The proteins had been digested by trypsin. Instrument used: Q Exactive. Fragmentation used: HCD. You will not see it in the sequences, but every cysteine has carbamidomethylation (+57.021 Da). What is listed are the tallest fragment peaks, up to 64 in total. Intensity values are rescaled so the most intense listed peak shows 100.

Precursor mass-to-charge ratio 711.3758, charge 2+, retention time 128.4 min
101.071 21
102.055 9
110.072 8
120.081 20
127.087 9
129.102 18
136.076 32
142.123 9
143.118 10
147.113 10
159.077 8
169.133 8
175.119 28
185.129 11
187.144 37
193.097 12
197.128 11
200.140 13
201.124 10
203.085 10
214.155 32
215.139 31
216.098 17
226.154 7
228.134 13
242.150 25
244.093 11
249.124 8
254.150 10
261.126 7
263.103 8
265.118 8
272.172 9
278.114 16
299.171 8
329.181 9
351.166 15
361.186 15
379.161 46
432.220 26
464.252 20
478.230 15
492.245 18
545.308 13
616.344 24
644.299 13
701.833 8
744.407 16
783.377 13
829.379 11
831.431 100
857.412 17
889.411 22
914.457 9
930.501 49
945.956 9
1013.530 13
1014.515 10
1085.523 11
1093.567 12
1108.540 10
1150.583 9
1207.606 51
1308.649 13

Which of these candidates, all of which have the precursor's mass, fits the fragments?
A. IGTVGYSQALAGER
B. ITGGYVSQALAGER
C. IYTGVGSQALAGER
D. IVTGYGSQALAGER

Which one? B, ITGGYVSQALAGER. Totals of matched b and y ions: 9 for A, 15 for B, 8 for C and 9 for D.

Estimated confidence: 99%
What each peak is: 831.431 -> y8, 1207.606 -> y12, 930.501 -> y9, 379.161 -> internal-TGGY, 187.144 -> a2, 136.076 -> immonium Y, 215.139 -> b2, 175.119 -> y1, 432.220 -> y4, 242.150 -> internal-LAG, 616.344 -> y6, 101.071 -> immonium Q, 464.252 -> a5, 492.245 -> b5, 216.098 -> internal-SQ, 278.114 -> internal-GGY, 744.407 -> y7, 478.230 -> internal-YVSQ, 361.186 -> y3, 545.308 -> y5, 1308.649 -> y13, 1093.567 -> y10, 185.129 -> internal-AL, 197.128 -> b2-H2O, 254.150 -> b3-H2O, 1150.583 -> y11, 102.055 -> immonium E, 329.181 -> b4, 159.077 -> internal-TG